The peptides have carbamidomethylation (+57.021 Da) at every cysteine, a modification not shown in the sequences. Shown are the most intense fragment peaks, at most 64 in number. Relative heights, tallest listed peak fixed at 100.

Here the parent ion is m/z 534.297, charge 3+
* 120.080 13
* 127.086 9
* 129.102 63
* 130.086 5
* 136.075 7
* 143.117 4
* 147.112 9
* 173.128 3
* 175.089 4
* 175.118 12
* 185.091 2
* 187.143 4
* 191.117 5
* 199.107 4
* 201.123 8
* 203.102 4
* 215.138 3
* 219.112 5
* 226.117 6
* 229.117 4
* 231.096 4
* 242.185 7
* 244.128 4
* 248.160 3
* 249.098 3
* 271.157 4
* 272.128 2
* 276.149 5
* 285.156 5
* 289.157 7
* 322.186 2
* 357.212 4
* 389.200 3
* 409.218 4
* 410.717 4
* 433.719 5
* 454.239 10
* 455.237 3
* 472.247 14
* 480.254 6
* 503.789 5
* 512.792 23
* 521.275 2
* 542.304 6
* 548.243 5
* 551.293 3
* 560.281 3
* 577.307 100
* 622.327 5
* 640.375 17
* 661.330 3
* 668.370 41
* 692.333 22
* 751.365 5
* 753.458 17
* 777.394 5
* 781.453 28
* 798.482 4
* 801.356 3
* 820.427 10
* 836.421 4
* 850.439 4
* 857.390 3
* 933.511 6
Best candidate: RDISPVLKDPASFR
Confidence: 0.99
Close rivals: none found
Formula: C71H117N21O21; Bond coverage: 10 of 13; Protein match: Adenine phosphoribosyltransferase (APRT, P07741); Protein positions: 27-40; Species: Homo sapiens
Fragment ions: y5 577.307, b6 668.370, b7 781.453, b9²⁺ 512.792, y6 692.333, a6 640.375, a7 753.458, b4 472.247, Imm-F 120.080, y1 175.118, y7 820.427, b4-H2O 454.239, int. IS 201.123, int. LK 242.185, y5²⁺ 289.157, y4 480.254, y8 933.511, b5-H2O²⁺ 276.149, b5²⁺ 285.156, b9-H2O²⁺ 503.789, int. KD 244.128, int. LKD 357.212, y7²⁺ 410.717, y3 409.218, int. DI 229.117, b5-H2O 551.293, int. IS-CO 173.128, y5-NH3 560.281, int. SP 185.091, y2 322.186

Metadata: The sample is from Homo sapiens. Conditions of this sample: material: glioblastoma cell line cells. Fragmentation: HCD.